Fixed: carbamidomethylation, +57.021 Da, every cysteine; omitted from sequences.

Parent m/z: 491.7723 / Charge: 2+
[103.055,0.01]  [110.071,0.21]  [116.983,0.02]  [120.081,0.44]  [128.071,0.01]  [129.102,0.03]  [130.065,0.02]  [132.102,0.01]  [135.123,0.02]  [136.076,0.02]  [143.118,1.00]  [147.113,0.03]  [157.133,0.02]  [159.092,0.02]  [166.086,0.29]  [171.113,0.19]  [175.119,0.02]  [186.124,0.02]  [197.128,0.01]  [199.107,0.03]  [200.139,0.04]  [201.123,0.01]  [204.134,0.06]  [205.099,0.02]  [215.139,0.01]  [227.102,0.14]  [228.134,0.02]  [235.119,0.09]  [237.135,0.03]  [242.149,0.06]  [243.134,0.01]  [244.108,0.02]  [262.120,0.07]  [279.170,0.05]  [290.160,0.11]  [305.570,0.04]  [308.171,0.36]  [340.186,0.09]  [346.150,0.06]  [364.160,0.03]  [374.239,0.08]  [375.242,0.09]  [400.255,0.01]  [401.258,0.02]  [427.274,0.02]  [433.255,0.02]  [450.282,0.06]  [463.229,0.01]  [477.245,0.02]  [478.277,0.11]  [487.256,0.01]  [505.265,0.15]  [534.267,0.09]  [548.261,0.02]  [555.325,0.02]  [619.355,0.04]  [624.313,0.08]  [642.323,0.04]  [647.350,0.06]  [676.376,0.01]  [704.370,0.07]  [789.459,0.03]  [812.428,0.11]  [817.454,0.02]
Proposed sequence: GIAVHPELF, probability 0.99
Elemental formula: C47H71N11O12
Theoretical neutral mass: 981.5284 Da
Error: +1.7 ppm
Intensity explained: 77%
Protein match: Long-chain-fatty-acid--CoA ligase 1 (Acsl1, P41216)
Location: 656-664
Measured neutral mass: 981.530 Da
Specificity: one end was not made by the enzyme
Marked peaks: {"immonium H": 110.071, "immonium F": 120.081, "a2": 143.118, "y1": 166.086, "b2": 171.113, "int(PE-CO)": 199.107, "int(EL-CO)": 215.139, "int(PE)": 227.102, "int(HP)": 235.119, "int(VH)": 237.135, "b3": 242.149, "int(EL)": 243.134, "y2": 279.170, "int(AVH)": 308.171, "int(PEL)": 340.186, "int(HPE-H2O)": 346.150, "int(HPE)": 364.160, "a5": 450.282, "int(VHPE)": 463.229, "int(HPEL)": 477.245, "b5": 478.277, "y4-H2O": 487.256, "y4": 505.265, "y5-H2O": 624.313, "y5": 642.323, "a7": 676.376, "b7": 704.370, "a8": 789.459, "y7": 812.428, "b8": 817.454}

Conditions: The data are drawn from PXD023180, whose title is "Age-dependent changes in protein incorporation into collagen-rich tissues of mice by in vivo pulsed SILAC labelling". Biological source: Mus musculus. The digesting enzyme was trypsin. The data were collected using HCD fragmentation.